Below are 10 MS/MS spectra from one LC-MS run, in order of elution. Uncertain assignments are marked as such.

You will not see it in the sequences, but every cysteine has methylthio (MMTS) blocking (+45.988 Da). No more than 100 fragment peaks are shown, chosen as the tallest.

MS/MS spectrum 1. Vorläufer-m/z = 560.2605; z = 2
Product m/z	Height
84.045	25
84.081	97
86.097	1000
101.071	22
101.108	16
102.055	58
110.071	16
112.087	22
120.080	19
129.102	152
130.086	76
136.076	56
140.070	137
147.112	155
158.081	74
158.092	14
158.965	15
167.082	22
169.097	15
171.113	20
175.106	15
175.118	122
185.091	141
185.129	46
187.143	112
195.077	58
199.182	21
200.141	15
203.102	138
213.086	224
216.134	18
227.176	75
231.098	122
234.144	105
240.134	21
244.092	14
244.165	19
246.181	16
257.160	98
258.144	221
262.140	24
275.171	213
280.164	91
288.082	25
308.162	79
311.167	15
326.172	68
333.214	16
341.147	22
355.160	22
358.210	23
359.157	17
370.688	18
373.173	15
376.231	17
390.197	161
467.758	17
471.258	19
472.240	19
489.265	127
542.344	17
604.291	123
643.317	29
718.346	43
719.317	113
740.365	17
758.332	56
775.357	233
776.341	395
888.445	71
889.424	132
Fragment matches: y1+ +K at 147.112; y2+ +Q at 275.171; y3+ +D at 390.197; y4+ +V at 489.265; y5+ +D at 604.291; y6+ +N[Deamidated] at 719.317; y7+ +G at 776.341; y8+ +L at 889.424; b2+ +ET at 231.098; y1-H2O+ at 129.102; y1-NH3+ at 130.086; y2-H2O+ at 257.160; y2-NH3+ at 258.144; y3-NH3+ at 373.173; y4-H2O+ at 471.258; y4-NH3+ at 472.240; y7-H2O+ at 758.332; b2-H2O+ at 213.086; b3-H2O+ at 326.172; a1+ at 102.055; a2+ at 203.102; int LG at 171.113; int DQ at 244.092; int GN[Deamidated]D at 288.082; immonium E-H2O at 84.045; immonium K-NH3 at 84.081; immonium L/I at 86.097; immonium Q at 101.071; immonium K at 101.108
Best hit: ETLGN[Deamidated]DVDQK
Probability correct: 99%
Precursor mass error: -2.4 ppm
Protein match: Alanine--tRNA ligase, mitochondrial (ALA1, P40825)
Precursor neutral mass: 1118.506 Da

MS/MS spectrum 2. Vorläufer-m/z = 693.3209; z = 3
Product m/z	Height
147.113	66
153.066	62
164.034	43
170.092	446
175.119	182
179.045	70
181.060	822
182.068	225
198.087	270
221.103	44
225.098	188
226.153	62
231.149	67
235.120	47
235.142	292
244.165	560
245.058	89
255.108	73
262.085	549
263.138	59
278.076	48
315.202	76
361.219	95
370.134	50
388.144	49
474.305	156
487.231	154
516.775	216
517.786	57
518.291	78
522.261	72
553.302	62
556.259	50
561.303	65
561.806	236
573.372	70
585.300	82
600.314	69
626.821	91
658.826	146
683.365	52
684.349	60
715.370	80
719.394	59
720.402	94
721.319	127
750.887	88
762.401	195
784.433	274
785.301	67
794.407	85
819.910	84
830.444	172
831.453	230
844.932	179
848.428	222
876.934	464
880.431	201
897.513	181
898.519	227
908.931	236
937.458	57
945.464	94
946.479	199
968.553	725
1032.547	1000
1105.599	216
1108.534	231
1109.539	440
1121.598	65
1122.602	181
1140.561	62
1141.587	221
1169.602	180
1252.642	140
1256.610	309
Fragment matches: y1+ +R at 175.119; y3+ +SV at 361.219; y4+ +I at 474.305; y5+ +V at 573.372; y11++ at 658.826; y12++ +I at 715.370; y13++ +A at 750.887; y14++ +S at 794.407; y16++ +GD at 880.431; y17++ +G at 908.931; b2+ +NM[Oxidation] at 262.085; b2-CH4SO+ at 198.087; b2-NH3+ at 245.058; b3-CH4SO+ at 255.108
Best hit: NM[Oxidation]GGDSAIMHPSQM[Dioxidation]VISVR
Probability correct: 20%
Close rivals: NM[Oxidation]GGDSAIM[Dioxidation]HPSQMVISVR 15%
Precursor neutral mass: 2076.941 Da

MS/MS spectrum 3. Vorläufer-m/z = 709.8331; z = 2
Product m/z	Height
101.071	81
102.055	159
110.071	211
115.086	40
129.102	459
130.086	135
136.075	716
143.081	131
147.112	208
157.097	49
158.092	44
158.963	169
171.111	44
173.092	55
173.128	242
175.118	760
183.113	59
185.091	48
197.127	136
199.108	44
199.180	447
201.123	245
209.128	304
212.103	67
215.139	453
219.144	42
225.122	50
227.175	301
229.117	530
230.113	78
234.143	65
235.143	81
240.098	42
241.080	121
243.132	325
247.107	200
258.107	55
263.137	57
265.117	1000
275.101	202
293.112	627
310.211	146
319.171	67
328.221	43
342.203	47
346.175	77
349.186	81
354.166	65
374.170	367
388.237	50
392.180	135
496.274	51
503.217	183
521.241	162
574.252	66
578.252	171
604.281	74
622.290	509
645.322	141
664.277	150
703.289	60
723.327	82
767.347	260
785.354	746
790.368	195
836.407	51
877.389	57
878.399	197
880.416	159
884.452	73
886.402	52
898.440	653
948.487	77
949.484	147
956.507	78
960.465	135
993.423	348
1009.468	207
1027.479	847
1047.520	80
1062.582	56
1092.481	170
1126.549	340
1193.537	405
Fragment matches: y1+ +R at 175.118; y3+ +QW[Dioxidation] at 521.241; y4+ +T at 622.290; y5+ +Y at 785.354; y6+ +L at 898.440; y7+ +E at 1027.479; y8+ +V at 1126.549; b2+ +EY at 293.112; b3+ +V at 392.180; y1-NH3+ at 158.092; y4-H2O+ at 604.281; y5-H2O+ at 767.347; b2-H2O+ at 275.101; b3-H2O+ at 374.170; a1+ at 102.055; a2+ at 265.117; int VE-CO at 201.123; int TQ-H2O at 212.103; int EL-CO at 215.139; int EL-H2O at 225.122; int VE at 229.117; int TQ at 230.113; int YV-CO at 235.143; int EL at 243.132; int YV at 263.137; int VEL at 342.203; immonium Q at 101.071; immonium Y at 136.075
Best hit: EYVELYTQW[Dioxidation]R
Probability correct: 90%
Precursor mass error: +0.2 ppm
Protein match: E3 ubiquitin-protein ligase RSP5 (RSP5, P39940)
Precursor neutral mass: 1417.652 Da

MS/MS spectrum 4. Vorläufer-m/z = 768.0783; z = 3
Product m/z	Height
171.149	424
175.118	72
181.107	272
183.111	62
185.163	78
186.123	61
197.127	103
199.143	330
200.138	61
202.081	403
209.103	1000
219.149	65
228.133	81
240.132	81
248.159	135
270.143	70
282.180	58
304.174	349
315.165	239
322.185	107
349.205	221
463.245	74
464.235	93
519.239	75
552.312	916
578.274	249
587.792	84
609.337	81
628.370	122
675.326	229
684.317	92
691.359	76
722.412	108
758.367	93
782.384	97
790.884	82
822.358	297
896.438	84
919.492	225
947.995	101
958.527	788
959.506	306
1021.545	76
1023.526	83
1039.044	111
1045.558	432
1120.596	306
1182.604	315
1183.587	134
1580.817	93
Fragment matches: y2+ +TK at 248.159; y3+ +T at 349.205; y4+ +N[Deamidated] at 464.235; y5+ +N at 578.274; y6+ +L at 691.359; y9+ +PAV at 958.527; y10+ +S at 1045.558; y11+ +H at 1182.604; y16+ at 1580.817; b2+ +HA at 209.103; b3+ +L at 322.185; b6+ +SSL at 609.337; b7+ +L at 722.412; b11+ at 1021.545; b12+ +V at 1120.596; y16-NH3++ at 782.384; y21-NH3++ at 1039.044; b3-H2O+ at 304.174; a2+ at 181.107; int LN-CO at 200.138; int LN at 228.133
Best hit: HALSSLLGGANVHSPAVLNN[Deamidated]TTK
Probability correct: 70%
Close rivals: HALSSLLGGANVHSPAVLN[Deamidated]NTTK 30%
Protein match: Protein ECM21 (ECM21, P38167)
Precursor neutral mass: 2301.213 Da

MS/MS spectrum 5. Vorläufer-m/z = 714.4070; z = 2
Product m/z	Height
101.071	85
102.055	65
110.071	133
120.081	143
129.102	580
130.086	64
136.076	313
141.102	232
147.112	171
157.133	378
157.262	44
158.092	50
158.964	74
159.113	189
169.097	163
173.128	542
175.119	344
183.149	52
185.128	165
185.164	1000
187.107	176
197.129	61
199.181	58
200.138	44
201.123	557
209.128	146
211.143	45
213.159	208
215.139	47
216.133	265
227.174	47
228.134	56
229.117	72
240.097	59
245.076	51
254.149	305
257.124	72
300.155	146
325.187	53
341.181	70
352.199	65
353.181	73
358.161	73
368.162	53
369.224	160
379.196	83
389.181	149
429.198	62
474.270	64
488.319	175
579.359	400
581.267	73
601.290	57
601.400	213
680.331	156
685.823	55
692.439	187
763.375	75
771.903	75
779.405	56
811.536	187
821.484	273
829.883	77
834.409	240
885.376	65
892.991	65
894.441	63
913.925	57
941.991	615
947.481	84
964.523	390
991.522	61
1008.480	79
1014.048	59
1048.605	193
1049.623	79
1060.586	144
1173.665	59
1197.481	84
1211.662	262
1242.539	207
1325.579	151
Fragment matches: y1+ +R at 175.119; y3+ +PP at 369.224; y5+ +PL at 579.359; y6+ +L at 692.439; y7+ +E at 821.484; y9+ +NI at 1048.605; y10+ +Y at 1211.662; b2+ +SK at 216.133; b3+ +Y at 379.196; y1-NH3+ at 158.092; y3-NH3+ at 352.199; immonium E at 102.055; immonium Y at 136.076
Best hit: SKYNIELPLPPR with an M+1 precursor
Probability correct: 99%
Protein match: 26S proteasome regulatory subunit 7 homolog (RPT1, P33299)
Precursor neutral mass: 1426.799 Da (M+1 peak)

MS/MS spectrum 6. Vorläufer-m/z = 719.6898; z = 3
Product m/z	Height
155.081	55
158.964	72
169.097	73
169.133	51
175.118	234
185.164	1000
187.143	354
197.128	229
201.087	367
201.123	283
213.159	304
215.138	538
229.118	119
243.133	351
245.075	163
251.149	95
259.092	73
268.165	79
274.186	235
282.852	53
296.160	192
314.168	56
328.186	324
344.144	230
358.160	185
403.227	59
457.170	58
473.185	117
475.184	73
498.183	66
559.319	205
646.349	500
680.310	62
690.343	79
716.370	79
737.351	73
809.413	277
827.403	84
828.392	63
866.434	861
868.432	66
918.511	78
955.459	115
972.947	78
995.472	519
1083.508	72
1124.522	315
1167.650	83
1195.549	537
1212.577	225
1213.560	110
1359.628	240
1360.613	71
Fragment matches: y6+ at 690.343; y7+ +H at 827.403; y8+ +Q at 955.459; y9+ +Q at 1083.508; y10+ +E at 1212.577; y11+ +F at 1359.628; y11++ at 680.310; y16++ at 972.947; b2+ +LV at 213.159; b3+ +D at 328.186; y10-NH3+ at 1195.549; a2+ at 185.164; int DLD at 344.144; int LDE at 358.160; int DLDE at 473.185
Best hit: LVDLDELFEQQHNN[Deamidated]QSVK
Probability correct: 40%
Close rivals: LVDLDELFEQQHN[Deamidated]NQSVK 40%; LVDLDELFEQQHNNQ[Deamidated]SVK 10%
Protein match: Pentafunctional AROM polypeptide (ARO1, P08566)
Precursor neutral mass: 2156.048 Da

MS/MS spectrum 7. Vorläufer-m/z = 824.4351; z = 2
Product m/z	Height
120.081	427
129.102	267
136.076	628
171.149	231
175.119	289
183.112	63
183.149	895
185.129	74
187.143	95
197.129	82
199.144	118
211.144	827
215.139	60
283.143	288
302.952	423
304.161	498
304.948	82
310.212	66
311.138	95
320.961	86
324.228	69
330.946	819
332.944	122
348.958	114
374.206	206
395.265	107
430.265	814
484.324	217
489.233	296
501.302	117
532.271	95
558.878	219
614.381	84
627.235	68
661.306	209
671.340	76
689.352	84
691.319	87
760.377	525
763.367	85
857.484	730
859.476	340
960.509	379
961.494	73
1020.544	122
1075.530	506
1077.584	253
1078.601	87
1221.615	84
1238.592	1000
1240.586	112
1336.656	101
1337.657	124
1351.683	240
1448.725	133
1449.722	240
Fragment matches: y1+ +R at 175.119; y2+ +E at 304.161; y4+ +ID at 532.271; y5+ +E at 661.306; y6+ +V at 760.377; y8+ +TV at 960.509; y9+ +D at 1075.530; y10+ +Y at 1238.592; y11+ +L at 1351.683; y12+ +P at 1448.725; b2+ +VV at 199.144; a2+ at 171.149; int VPL at 310.212; int PLY at 374.206; int PLYD at 489.233; int PLYDTV at 689.352; immonium Y at 136.076; y12+ isotope at 1449.722
Best hit: VVPLYDTVVEIDER with an M+1 precursor
Probability correct: 99%
Protein match: 5-oxoprolinase (OXP1, P28273)
Precursor neutral mass: 1646.856 Da (M+1 peak)

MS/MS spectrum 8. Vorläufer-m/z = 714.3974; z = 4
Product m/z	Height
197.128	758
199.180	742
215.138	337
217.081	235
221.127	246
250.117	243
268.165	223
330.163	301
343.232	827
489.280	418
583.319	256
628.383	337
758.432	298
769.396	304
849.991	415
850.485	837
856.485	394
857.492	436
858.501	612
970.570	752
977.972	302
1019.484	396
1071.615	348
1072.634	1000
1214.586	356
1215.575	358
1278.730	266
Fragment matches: y3+ +PVK at 343.232; y11+ at 1278.730; y15++ at 849.991; b3+ +VAP at 268.165; b6+ +VSE at 583.319; y15++ isotope at 850.485
Best hit: VAPVSEIVNM[Oxidation]VPSHVPQVLINRDPVK with an M+1 precursor
Probability correct: 55%
Precursor neutral mass: 2853.560 Da (M+1 peak)

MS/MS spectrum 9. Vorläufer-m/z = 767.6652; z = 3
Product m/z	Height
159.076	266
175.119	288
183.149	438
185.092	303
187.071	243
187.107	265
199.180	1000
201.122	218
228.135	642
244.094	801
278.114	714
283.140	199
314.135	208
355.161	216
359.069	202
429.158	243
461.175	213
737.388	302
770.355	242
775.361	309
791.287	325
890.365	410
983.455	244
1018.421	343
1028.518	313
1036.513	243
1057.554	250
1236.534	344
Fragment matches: y1+ +R at 175.119; y3+ +HC at 461.175; y6+ +NSE at 791.287; y7+ +V at 890.365; y8+ +Q at 1018.421; y10+ +FA at 1236.534; b3+ +DPT at 314.135; b4+ +D at 429.158; b7+ +VEL at 770.355; a2+ at 185.092
Best hit: DPTDVELFM[Oxidation]FAQVNSEHCR with an M+1 precursor
Probability correct: 99%
Protein match: Phosphoribosylformylglycinamidine synthase (ADE6, P38972)
Precursor neutral mass: 2299.974 Da (M+1 peak)

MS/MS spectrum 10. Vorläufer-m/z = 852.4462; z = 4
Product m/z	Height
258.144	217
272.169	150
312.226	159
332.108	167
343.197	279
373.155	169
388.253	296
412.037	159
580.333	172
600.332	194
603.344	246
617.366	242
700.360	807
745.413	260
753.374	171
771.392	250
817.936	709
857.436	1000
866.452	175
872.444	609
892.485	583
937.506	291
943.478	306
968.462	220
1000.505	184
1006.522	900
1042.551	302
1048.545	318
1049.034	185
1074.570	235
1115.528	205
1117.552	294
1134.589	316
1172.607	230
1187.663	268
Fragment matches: y3+ +LQK at 388.253; y5+ +TQ at 617.366; y6+ +Q at 745.413; y7+ +F at 892.485; y8+ +N at 1006.522; y9+ +Q at 1134.589; y12++ +EEL at 753.374; b3+ +KVD at 343.197; b5+ +EK at 600.332; b9+ at 1074.570; b10+ +I at 1187.663; y2-NH3+ at 258.144; y9-NH3+ at 1117.552; b8-H2O+ at 943.478; int SDE at 332.108
Best hit: KVDEKPYTLIVDSPISDEELQNFQTQLQK with an M+1 precursor
Probability correct: 90%
Protein match: RNA polymerase II subunit A C-terminal domain phosphatase (FCP1, Q03254)
Precursor neutral mass: 3405.756 Da (M+1 peak)

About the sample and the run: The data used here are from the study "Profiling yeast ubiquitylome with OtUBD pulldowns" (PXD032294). Organism: Saccharomyces cerevisiae. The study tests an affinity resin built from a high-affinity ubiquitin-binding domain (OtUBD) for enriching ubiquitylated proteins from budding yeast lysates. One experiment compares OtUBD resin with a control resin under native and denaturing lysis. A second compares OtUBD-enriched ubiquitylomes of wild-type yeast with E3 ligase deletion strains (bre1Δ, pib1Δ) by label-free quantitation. The protease used was trypsin. The spectra were recorded on Q Exactive.